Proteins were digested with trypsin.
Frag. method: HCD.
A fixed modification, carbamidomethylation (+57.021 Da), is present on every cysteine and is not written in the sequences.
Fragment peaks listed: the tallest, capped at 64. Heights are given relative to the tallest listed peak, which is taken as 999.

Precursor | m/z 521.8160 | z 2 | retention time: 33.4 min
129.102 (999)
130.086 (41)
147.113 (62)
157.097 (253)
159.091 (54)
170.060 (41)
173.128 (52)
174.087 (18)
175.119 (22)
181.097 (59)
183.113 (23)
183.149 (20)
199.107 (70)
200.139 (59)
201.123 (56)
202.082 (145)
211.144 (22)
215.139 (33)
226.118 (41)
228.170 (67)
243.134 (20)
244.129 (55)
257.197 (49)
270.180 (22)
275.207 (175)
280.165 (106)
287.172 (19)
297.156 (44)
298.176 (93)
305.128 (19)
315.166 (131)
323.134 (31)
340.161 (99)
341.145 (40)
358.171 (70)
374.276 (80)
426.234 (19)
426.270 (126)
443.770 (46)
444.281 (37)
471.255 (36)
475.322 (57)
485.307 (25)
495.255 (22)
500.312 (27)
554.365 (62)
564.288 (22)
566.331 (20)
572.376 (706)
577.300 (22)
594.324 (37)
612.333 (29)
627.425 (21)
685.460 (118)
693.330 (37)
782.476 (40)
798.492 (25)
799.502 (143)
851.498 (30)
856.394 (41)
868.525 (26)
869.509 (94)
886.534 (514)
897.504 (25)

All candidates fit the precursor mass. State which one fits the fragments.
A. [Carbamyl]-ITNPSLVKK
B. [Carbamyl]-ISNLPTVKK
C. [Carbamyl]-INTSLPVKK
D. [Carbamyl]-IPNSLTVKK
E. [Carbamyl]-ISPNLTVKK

Pick B, [Carbamyl]-ISNLPTVKK. The counts of b and y ions that match are 6 for A, 13 for B, 6 for C, 7 for D and 9 for E.

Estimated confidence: almost certain
Annotation:
- a1, 129.102
- y1-17, 130.086
- y1, 147.113
- b1, 157.097
- internal-TV-28, 173.128
- internal-SN-28, 174.087
- internal-PT-18, 181.097
- internal-TV-18, 183.113
- internal-LP-28, 183.149
- internal-PT, 199.107
- internal-TV, 201.123
- internal-SN, 202.082
- internal-LP, 211.144
- b2-18, 226.118
- internal-VK, 228.170
- b2, 244.129
- y2-18, 257.197
- y2, 275.207
- internal-PTV-18, 280.165
- internal-SNL-18, 297.156
- internal-PTV, 298.176
- internal-SNL, 315.166
- b3-18, 340.161
- b3-17, 341.145
- b3, 358.171
- y3, 374.276
- internal-NLPT, 426.234
- internal-PTVK, 426.270
- y8(2+), 443.770
- b4, 471.255
- y4, 475.322
- y5-18, 554.365
- y5, 572.376
- y6, 685.460
- y7-17, 782.476
- y7, 799.502
- y8-18, 868.525
- y8-17, 869.509
- y8, 886.534